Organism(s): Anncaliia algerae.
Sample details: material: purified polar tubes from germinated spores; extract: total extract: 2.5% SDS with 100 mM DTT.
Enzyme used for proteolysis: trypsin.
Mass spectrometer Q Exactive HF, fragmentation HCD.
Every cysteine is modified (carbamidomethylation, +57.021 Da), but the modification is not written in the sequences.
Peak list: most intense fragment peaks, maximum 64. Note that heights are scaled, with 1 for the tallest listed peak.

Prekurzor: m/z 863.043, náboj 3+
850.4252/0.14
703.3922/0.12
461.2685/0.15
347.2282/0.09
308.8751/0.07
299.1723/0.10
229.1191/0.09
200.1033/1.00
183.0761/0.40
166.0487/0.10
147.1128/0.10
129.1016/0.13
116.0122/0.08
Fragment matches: 147.1128 (y1 +K), 347.2282 (y3 +SL), 461.2685 (y4 +N), 703.3922 (y6 +EL), 850.4252 (y7 +M[+15.9949]), 200.1033 (b2 +AQ), 299.1723 (b3 +V), 129.1016 (y1-H2O), 183.0761 (b2-NH3), 229.1191 (internal-VE)
Peptide: AQVEGEKDM[+15.9949]CGGCDALM[+15.9949]ELNSLK
How sure: 90%
Mods: oxidation on M9 and oxidation on M17 | Calculated mass: 2586.1070 Da | From protein: Polar tube protein 2 (H312_03393, A0A059EWU7) | Measured neutral mass: 2586.107 Da